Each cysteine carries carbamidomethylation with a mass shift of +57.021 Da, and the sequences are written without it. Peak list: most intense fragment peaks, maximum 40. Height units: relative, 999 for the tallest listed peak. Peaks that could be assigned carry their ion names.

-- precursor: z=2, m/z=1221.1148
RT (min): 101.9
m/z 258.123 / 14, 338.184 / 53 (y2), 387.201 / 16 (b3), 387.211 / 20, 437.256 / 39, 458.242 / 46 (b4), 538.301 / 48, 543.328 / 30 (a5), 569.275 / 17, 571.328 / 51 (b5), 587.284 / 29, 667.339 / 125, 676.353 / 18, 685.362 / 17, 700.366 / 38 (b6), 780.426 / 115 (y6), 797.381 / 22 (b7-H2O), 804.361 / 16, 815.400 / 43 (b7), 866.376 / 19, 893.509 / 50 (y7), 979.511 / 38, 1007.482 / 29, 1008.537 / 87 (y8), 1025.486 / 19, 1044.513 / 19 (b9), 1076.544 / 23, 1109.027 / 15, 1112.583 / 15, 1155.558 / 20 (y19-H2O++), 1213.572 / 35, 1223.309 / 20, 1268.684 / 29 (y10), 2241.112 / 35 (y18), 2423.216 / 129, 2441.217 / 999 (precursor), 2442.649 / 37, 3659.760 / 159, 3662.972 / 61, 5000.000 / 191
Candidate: ISWALEDTQEFIDIVETIYR
ID confidence: firm
Next best: none
Modifications: none; Molecular formula: C112H169N25O36; Monoisotopic mass: 2440.2162 Da; Precursor mass error: -0.5 ppm; Backbone bonds with an ion: 12 of 19; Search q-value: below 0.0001; Source protein: Thioredoxin-like protein (BJG266_LOCUS17425, A0A819KYV8); Neutral mass: 2440.215 Da; Order taken from the database: I1-S2, T8-Q9, F11-I12, V15-I18, Y19-R20

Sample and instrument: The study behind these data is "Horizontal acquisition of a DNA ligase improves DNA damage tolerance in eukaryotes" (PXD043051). The sample derives from Adineta vaga. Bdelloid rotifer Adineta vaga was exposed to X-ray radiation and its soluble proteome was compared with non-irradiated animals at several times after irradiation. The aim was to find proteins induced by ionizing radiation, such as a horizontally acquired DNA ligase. The sample: material: whole animal soluble protein extract. Digestion of the proteins employed trypsin. The measurements were made on timsTOF Pro.